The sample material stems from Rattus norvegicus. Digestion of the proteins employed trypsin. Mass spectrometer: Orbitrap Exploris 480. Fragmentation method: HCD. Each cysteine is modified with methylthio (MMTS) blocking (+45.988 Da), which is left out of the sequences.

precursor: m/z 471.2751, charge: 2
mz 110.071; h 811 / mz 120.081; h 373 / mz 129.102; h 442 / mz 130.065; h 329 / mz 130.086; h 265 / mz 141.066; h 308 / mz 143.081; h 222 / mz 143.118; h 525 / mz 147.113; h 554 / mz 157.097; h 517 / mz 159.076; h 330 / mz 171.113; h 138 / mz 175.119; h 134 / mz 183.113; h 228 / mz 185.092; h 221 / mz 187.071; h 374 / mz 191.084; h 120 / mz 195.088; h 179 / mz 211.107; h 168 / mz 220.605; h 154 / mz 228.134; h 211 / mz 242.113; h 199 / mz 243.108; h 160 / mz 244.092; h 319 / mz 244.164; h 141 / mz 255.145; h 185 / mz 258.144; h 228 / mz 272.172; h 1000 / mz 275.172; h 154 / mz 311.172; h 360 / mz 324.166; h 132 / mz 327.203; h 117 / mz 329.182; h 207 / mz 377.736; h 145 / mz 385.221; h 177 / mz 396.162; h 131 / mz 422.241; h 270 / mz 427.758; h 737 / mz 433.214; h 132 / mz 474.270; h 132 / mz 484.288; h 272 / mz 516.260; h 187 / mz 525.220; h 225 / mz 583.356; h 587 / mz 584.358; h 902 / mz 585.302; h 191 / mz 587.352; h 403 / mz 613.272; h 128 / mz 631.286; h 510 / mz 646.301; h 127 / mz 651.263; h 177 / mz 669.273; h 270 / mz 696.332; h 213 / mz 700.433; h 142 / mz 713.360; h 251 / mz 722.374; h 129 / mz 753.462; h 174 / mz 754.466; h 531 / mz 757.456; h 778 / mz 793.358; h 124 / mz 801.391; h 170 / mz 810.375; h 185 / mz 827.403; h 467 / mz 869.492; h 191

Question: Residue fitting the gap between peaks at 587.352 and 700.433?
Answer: Peak-to-peak difference 113.081; matches leucine or isoleucine (L/I), residue mass 113.084.

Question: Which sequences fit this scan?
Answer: SPGLLQQAK
Reliability: very strong
Other contenders: nothing close

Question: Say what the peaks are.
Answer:
147.113	y1
474.270	y4
587.352	y5
700.433	y6
757.456	y7
427.758	y8^2
185.092	b2
242.113	b3
129.102	y1-H2O
130.086	y1-NH3
329.182	y3-NH3
157.097	a2
Probably co-isolated: LNQYFQK (2+, m/z 470.75): b2 228.134, y2 275.172, y3 422.241, y4 585.302, y5 713.360, y6 827.403